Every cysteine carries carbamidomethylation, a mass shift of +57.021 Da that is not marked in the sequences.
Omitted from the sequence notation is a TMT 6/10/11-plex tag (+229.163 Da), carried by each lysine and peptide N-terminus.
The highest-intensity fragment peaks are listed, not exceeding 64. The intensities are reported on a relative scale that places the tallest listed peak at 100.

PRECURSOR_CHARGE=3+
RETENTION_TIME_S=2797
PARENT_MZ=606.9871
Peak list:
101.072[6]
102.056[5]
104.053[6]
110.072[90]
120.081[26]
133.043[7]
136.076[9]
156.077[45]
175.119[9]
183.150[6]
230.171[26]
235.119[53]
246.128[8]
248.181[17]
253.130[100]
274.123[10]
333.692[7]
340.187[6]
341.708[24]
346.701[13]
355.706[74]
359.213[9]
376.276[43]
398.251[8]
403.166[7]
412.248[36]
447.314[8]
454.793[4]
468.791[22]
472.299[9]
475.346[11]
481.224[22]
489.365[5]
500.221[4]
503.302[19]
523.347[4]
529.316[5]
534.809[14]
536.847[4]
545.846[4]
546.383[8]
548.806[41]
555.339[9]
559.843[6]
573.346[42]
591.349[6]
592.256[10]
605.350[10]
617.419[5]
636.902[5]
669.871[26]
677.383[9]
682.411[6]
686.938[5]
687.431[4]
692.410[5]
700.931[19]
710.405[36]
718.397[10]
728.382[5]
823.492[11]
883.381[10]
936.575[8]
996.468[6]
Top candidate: EITHLLCIEPMPH
Confidence: 99%
Other candidates: none found
PTMs: only the fixed ones
Theoretical neutral mass: 1817.9371 Da
Matched intensity: 71%
Cleavages seen: 12 of 12
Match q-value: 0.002
Observed mass: 1817.939 Da
Termini: one end was not made by the enzyme
Order not fixed by the main ion series: none
Ion assignments:
156.077 y1
253.130 y2
481.224 y4
883.381 y7
996.468 y8
359.213 b1
472.299 b2
573.346 b3
710.405 b4
355.706 b4++
823.492 b5
412.248 b5++
936.575 b6
468.791 b6++
548.806 b7++
605.350 b8++
669.871 b9++
718.397 b10++
235.119 y2-H2O
592.256 y5-H2O
555.339 b3-H2O
346.701 b4-H2O++
682.411 a4
246.128 LC-CO internal
274.123 LC internal
340.187 IEP internal
403.166 CIE internal
500.221 CIEP internal
102.056 imm. E
104.053 imm. M
110.072 imm. H
133.043 imm. C(cam)
230.171 tag ion

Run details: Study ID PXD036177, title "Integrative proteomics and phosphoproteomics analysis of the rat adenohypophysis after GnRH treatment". Organism(s): Rattus norvegicus. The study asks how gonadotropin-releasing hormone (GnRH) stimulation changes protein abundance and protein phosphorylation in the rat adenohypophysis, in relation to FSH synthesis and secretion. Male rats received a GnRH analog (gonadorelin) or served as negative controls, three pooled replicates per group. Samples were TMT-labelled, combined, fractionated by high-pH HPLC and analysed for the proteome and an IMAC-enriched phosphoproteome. Sample details: material: adenohypophysis; multiplexed conditions: negative control and GnRH (gonadorelin) treated. Cleaved with trypsin. Fragmentation was carried out by HCD, with Q Exactive HF as the instrument.